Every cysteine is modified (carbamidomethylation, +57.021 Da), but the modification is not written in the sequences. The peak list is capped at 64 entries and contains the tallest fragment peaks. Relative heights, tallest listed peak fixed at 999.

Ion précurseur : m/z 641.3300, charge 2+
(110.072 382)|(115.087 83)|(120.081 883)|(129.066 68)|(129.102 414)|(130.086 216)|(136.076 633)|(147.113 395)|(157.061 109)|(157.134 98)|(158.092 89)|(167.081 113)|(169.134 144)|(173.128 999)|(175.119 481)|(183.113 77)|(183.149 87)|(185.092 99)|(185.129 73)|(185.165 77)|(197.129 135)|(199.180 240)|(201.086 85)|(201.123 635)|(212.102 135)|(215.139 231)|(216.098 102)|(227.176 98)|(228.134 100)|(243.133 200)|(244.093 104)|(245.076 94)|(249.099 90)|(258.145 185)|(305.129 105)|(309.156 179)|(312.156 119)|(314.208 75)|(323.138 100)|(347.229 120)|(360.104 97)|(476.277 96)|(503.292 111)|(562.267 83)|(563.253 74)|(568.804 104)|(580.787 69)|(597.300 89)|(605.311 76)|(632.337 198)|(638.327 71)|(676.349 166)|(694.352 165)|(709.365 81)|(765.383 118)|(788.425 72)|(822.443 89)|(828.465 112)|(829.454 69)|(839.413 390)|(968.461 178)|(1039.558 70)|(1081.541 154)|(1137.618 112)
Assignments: 147.113 y1, 347.229 y3, 605.311 y5, 676.349 y6, 839.413 y7, 968.461 y8, 1081.541 y9, 201.123 b2, 314.208 b3, 129.102 y1-H2O, 130.086 y1-NH3, 183.113 b2-H2O, 173.128 a2, 136.076 Imm-Y
Interpretation: SLLEYAEESIK
Confidence: 0.50
Alternatives: SLLEYAEESLK (prob. 0.50)
Neutral mass: 1280.645 Da

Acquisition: The study's record names Spodoptera frugiperda and Trichoplusia ni. Recorded for this sample: strain: Sf21; material: cells; extract: tryptic peptides, high pH reversed-phase prefractionated; method: MaxQuant Andromeda peak list, HCD FTMS. Protease for the digest: trypsin. Where isotope peaks gave a fragment's charge, it was converted to its singly charged m/z.